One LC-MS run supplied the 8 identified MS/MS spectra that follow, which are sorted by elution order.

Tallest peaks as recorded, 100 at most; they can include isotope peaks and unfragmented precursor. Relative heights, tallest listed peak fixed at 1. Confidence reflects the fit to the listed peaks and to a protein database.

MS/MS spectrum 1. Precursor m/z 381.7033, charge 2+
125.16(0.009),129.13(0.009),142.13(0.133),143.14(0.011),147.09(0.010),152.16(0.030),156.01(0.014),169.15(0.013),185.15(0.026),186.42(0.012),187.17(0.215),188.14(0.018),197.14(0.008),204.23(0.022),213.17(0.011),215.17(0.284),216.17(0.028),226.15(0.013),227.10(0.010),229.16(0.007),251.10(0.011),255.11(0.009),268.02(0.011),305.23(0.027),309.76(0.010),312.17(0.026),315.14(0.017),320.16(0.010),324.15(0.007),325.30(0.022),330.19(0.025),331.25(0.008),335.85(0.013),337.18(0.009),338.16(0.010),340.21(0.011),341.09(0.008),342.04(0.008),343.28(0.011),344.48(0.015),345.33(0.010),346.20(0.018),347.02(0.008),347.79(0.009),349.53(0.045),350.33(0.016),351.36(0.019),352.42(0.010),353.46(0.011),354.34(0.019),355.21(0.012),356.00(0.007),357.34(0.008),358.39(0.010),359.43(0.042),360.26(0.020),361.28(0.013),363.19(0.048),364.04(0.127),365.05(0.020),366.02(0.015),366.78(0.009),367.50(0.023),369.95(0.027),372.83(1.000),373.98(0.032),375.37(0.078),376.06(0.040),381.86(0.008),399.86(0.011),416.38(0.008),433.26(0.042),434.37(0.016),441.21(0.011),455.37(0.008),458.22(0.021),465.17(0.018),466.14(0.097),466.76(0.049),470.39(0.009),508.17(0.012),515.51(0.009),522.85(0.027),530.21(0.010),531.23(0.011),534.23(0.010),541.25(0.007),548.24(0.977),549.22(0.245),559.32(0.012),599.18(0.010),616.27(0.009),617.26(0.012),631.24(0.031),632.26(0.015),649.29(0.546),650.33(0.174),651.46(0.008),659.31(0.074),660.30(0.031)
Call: ITDQTGK
Probability: 0.99
Chemical formula: C31H55N9O13
Calculated monoisotopic mass: 761.3919 Da
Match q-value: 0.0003
Explained peaks: 204.23 [y2] | 305.23 [y3] | 433.26 [y4] | 548.24 [y5] | 649.29 [y6] | 325.30 [y6^2] | 215.17 [b2] | 330.19 [b3] | 458.22 [b4] | 631.24 [y6-H2O] | 312.17 [b3-H2O] | 187.17 [a2 or y2-NH3] | 372.83 [p-H2O^2] | 434.37 [y4 iso1] | 549.22 [y5 iso1] | 632.26 [y6-H2O iso1] | 650.33 [y6 iso1]

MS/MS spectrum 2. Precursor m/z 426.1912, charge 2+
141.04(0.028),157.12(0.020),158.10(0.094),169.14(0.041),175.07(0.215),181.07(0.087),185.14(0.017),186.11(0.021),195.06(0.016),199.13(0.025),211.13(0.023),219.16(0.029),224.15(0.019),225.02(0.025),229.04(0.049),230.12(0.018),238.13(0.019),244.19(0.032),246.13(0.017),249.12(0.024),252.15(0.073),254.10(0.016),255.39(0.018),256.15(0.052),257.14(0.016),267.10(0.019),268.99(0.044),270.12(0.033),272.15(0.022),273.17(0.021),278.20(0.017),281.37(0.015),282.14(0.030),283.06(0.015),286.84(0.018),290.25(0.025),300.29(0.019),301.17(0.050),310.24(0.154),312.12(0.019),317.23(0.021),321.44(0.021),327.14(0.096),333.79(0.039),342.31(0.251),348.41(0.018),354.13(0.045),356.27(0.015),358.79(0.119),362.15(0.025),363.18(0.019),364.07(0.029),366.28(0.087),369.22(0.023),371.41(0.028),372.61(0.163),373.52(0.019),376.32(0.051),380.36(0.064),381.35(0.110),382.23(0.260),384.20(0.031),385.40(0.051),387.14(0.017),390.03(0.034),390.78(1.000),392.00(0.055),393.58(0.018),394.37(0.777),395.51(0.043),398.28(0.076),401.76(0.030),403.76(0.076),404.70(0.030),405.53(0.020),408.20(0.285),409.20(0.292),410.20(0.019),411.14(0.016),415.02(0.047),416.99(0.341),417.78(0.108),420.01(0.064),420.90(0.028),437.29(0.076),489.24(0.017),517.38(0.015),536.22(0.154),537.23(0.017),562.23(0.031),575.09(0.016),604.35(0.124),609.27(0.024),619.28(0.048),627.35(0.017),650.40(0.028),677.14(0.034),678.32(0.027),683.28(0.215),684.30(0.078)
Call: APM[Oxidation]VM[Oxidation]DR
Probability: 0.99
Chemical formula: C33H58N10O12S2
Calculated monoisotopic mass: 850.3677 Da
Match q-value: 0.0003
Explained peaks: 175.07 [y1] | 290.25 [y2] | 437.29 [y3] | 536.22 [y4] | 683.28 [y5] | 342.31 [y5^2] | 390.78 [y6^2] | 169.14 [b2] | 562.23 [b5] | 158.10 [y1-NH3] | 272.15 [y2-H2O] | 141.04 [a2] | 416.99 [p-H2O^2] | 537.23 [y4 iso1] | 684.30 [y5 iso1]

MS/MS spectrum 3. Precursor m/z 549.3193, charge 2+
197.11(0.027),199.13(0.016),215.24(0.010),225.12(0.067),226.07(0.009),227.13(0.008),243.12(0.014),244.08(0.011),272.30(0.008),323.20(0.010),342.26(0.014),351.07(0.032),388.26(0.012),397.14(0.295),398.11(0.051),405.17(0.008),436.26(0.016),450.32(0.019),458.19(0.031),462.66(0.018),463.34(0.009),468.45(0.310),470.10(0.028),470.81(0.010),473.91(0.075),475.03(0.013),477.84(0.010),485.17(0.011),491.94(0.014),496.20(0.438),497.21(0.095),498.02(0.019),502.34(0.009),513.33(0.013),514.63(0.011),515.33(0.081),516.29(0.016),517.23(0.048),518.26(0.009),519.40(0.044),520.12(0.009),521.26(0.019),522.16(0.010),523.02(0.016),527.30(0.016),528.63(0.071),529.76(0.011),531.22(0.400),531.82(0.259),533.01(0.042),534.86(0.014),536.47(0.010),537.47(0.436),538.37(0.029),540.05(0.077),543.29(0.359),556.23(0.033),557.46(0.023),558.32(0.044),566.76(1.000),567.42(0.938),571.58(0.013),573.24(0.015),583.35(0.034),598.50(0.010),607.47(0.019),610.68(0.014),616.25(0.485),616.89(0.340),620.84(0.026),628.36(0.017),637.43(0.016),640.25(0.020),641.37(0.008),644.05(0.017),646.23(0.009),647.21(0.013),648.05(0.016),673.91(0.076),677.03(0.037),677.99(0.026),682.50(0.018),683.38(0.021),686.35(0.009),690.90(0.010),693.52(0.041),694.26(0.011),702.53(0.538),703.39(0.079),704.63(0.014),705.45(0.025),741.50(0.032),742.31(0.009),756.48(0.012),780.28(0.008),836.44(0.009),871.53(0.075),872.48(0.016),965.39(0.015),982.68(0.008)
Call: LIDQLGPVSR
Probability: 0.95
Chemical formula: C48H84N14O15
Calculated monoisotopic mass: 1096.6241 Da
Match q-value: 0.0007
Explained peaks: 458.19 [y4] | 515.33 [y5] | 871.53 [y8] | 470.10 [b4] | 583.35 [b5] | 640.25 [b6] | 516.29 [y5 iso1] | 641.37 [b6 iso1] | 872.48 [y8 iso1]

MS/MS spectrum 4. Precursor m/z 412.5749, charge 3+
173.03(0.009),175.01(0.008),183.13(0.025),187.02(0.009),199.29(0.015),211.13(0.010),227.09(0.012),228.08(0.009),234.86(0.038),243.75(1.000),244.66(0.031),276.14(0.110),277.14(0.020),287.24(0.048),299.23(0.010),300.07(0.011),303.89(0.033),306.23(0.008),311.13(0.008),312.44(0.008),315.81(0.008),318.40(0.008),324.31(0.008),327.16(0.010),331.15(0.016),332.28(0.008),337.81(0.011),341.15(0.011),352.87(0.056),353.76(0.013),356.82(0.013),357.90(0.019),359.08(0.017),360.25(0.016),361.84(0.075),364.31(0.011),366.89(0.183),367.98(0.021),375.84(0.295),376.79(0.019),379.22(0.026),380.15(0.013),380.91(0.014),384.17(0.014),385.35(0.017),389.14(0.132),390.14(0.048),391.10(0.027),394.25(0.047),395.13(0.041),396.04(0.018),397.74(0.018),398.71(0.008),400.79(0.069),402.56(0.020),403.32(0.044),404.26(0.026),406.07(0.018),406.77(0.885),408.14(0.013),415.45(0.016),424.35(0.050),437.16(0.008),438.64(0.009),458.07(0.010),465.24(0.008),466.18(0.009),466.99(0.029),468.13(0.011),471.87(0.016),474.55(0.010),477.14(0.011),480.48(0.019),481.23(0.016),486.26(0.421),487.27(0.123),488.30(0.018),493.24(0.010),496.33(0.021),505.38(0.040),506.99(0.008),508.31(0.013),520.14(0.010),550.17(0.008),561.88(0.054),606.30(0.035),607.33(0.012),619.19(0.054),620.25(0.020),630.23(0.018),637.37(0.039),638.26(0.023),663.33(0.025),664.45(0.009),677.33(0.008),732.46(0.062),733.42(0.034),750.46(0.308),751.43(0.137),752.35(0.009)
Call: IIHLEGSPLTR
Probability: 0.99
Chemical formula: C55H94N16O16
Calculated monoisotopic mass: 1234.7034 Da
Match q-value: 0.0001
Explained peaks: 276.14 [y2] | 389.14 [y3] | 486.26 [y4] | 243.75 [y4^2] | 287.24 [y5^2] | 505.38 [y9^2] | 561.88 [y10^2] | 606.30 [b5] | 303.89 [b5^2] | 663.33 [b6] | 750.46 [b7] | 375.84 [b7^2] | 424.35 [b8^2] | 366.89 [b7-H2O^2] | 406.77 [p-H2O^3] | 390.14 [y3 iso1] | 487.27 [y4 iso1] | 607.33 [b5 iso1] | 664.45 [b6 iso1] | 751.43 [b7 iso1]

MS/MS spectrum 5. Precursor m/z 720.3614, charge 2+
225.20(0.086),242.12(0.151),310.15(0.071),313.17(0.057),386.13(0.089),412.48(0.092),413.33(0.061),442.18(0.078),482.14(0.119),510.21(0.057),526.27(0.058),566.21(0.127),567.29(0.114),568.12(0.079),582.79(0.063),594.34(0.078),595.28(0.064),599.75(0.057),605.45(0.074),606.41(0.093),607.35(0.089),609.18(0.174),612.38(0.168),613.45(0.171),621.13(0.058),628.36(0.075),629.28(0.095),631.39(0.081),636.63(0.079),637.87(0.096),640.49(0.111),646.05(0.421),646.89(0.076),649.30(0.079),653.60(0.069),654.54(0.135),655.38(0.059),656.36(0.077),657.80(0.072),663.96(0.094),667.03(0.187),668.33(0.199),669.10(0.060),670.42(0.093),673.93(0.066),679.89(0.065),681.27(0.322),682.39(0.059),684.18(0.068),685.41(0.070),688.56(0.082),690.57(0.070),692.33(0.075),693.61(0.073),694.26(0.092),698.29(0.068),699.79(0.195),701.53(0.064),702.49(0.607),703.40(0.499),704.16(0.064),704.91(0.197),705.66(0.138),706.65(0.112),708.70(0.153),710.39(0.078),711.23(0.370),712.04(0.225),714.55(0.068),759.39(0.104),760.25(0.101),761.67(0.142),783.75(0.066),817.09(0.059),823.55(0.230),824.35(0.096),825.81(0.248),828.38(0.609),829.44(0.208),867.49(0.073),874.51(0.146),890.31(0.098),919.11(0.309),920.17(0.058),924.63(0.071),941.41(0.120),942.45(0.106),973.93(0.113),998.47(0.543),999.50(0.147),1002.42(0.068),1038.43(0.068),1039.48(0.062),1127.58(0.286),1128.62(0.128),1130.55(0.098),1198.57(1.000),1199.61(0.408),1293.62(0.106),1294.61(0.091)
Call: LQAEGLFDQQYK
Probability: 0.99
Chemical formula: C65H98N16O21
Calculated monoisotopic mass: 1438.7092 Da
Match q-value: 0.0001
Explained peaks: 310.15 [y2] | 566.21 [y4] | 681.27 [y5] | 828.38 [y6] | 941.41 [y7] | 998.47 [y8] | 1127.58 [y9] | 1198.57 [y10] | 599.75 [y10^2] | 663.96 [y11^2] | 242.12 [b2] | 313.17 [b3] | 442.18 [b4] | 612.38 [b6] | 759.39 [b7] | 874.51 [b8] | 1002.42 [b9] | 1130.55 [b10] | 1293.62 [b11] | 225.20 [b2-NH3] | 482.14 [b5-NH3] | 594.34 [b6-H2O] | 711.23 [p-H2O^2] | 682.39 [y5 iso1] | 829.44 [y6 iso1] | 999.50 [y8 iso1] | 1128.62 [y9 iso1] | 1199.61 [y10 iso1] | 1294.61 [b11 iso1]

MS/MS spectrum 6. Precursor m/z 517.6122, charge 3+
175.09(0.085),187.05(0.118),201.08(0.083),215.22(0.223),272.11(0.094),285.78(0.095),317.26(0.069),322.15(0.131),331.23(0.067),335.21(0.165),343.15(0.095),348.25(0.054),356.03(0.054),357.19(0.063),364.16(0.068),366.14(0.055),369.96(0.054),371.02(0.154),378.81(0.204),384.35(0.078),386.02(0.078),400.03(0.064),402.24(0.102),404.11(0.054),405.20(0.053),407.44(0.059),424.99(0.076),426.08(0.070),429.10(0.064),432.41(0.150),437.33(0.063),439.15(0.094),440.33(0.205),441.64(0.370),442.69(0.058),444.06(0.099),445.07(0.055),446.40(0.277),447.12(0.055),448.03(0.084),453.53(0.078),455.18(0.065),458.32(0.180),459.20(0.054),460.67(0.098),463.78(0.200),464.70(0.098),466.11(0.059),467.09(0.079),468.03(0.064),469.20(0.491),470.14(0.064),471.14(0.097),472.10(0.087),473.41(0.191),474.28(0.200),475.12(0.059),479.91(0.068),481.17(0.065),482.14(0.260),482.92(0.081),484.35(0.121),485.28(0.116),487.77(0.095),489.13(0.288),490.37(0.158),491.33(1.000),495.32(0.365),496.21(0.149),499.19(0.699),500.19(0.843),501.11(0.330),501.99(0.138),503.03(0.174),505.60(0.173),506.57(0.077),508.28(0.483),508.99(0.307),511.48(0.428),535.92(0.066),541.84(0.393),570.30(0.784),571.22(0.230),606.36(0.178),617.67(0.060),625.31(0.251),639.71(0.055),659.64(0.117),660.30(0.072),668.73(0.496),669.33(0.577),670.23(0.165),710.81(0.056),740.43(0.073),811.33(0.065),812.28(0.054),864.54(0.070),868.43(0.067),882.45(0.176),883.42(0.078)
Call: ITPEALDAAVTFFR
Probability: 0.99
Chemical formula: C72H111N17O21
Calculated monoisotopic mass: 1549.8140 Da
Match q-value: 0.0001
Explained peaks: 175.09 [y1] | 322.15 [y2] | 469.20 [y3] | 570.30 [y4] | 285.78 [y4^2] | 669.33 [y5] | 335.21 [y5^2] | 463.78 [y8^2] | 668.73 [y12^2] | 215.22 [b2] | 625.31 [b6] | 882.45 [b9] | 441.64 [b9^2] | 491.33 [b10^2] | 541.84 [b11^2] | 606.36 [b12-H2O^2] | 187.05 [a2] | 470.14 [y3 iso1] | 571.22 [y4 iso1] | 670.23 [y5 iso1] | 883.42 [b9 iso1]

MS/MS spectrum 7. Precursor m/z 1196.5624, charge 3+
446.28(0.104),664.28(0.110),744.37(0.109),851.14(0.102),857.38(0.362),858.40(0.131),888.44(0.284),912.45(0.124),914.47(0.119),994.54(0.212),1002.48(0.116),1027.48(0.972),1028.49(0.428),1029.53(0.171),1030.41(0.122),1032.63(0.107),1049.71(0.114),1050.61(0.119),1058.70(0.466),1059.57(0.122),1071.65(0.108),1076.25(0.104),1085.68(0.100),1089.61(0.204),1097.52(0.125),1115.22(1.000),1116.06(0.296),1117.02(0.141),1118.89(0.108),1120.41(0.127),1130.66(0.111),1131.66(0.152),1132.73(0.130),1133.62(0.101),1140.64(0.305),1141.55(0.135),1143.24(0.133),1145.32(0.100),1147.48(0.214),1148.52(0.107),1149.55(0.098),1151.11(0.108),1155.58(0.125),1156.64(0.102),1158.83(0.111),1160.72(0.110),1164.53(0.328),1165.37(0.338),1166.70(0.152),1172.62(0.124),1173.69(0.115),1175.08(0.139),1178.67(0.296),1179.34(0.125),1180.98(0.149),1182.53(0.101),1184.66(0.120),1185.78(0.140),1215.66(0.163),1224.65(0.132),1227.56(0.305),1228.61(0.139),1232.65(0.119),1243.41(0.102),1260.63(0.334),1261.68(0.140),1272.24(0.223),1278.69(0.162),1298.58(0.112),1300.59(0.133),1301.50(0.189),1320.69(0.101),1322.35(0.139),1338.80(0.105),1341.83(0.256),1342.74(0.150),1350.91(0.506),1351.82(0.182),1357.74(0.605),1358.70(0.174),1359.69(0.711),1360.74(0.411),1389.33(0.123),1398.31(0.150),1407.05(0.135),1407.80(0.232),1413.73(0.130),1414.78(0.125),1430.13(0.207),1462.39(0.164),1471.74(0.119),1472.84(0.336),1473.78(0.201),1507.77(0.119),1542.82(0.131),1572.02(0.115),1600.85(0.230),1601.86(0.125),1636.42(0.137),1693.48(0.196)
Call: VEEFAAQLGSDIVLQC[Carbamidomethyl]DVAEDASIDTM[Oxidation]FAELGK
Probability: 0.99
Chemical formula: C154H243N37O57S2
Calculated monoisotopic mass: 3586.6695 Da
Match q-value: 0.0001
Explained peaks: 446.28 [y4] | 664.28 [y6] | 912.45 [y8] | 1027.48 [y9] | 1140.64 [y10] | 1227.56 [y11] | 1298.58 [y12] | 1413.73 [y13] | 857.38 [y16^2] | 914.47 [y17^2] | 994.54 [y18^2] | 1058.70 [y19^2] | 1115.22 [y20^2] | 1164.53 [y21^2] | 1278.69 [y23^2] | 1322.35 [y24^2] | 1350.91 [y25^2] | 888.44 [b8] | 1147.48 [b11] | 1260.63 [b12] | 1359.69 [b13] | 1472.84 [b14] | 1600.85 [b15] | 1180.98 [b22^2] | 1224.65 [b23^2] | 1338.80 [b25^2] | 1389.33 [b26^2] | 1636.42 [b30^2] | 1272.24 [b24-H2O^2] | 1232.65 [a12] | 1028.49 [y9 iso1] | 1141.55 [y10 iso1] | 1148.52 [b11 iso1] | 1228.61 [y11 iso1] | 1261.68 [b12 iso1] | 1360.74 [b13 iso1] | 1414.78 [y13 iso1] | 1473.78 [b14 iso1] | 1601.86 [b15 iso1]

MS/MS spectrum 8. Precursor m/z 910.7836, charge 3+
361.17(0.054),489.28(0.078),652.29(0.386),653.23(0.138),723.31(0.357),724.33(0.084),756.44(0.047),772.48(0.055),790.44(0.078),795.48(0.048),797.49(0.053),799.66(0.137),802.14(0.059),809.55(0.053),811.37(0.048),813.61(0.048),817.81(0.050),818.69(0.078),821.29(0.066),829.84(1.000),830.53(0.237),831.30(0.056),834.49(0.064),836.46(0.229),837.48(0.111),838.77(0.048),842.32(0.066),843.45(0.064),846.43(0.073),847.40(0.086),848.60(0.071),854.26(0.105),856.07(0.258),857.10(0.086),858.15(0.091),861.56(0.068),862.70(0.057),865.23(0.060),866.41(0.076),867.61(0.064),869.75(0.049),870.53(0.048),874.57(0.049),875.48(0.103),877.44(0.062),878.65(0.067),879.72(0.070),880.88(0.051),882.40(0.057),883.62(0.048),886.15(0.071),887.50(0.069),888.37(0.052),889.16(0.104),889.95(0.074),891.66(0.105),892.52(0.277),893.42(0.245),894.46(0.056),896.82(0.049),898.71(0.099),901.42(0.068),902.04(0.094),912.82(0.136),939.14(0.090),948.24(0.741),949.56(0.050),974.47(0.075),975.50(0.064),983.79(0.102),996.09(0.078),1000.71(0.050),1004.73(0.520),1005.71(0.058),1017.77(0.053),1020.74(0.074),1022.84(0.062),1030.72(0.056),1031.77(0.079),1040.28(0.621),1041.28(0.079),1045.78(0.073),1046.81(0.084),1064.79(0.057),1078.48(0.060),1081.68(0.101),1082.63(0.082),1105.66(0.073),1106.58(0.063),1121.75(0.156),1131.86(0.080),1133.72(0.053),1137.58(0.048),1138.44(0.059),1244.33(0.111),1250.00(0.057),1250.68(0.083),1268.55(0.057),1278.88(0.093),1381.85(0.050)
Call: LTNNNAQGEYYITDIIALAYQEGR
Probability: 0.90
Chemical formula: C120H184N32O41
Calculated monoisotopic mass: 2729.3297 Da
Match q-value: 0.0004
Explained peaks: 361.17 [y3] | 489.28 [y4] | 652.29 [y5] | 723.31 [y6] | 836.46 [y7] | 1133.72 [y10] | 756.44 [b7] | 1268.55 [b11] | 799.66 [b14^2] | 856.07 [b15^2] | 912.82 [b16^2] | 948.24 [b17^2] | 1004.73 [b18^2] | 1040.28 [b19^2] | 1121.75 [b20^2] | 1278.88 [b23^2] | 939.14 [b17-H2O^2] | 653.23 [y5 iso1] | 724.33 [y6 iso1] | 837.48 [y7 iso1]

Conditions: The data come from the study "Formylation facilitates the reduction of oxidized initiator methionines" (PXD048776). Taxon: Escherichia coli. The study asks how formylation or acetylation of initiator methionines affects their oxidation and their enzymatic reduction by methionine sulfoxide reductases. These two runs appear to be in vitro assays of a formylated MobB N-terminal substrate reduced by MsrA or by MsrB. Conditions of this sample: method: C18 nanoLC, Orbitrap Fusion Lumos, positive mode, DDA CID. Enzyme: trypsin. Tandem mass spectra were obtained by CID. Fragment masses are of low resolution, good to about 0.5 m/z.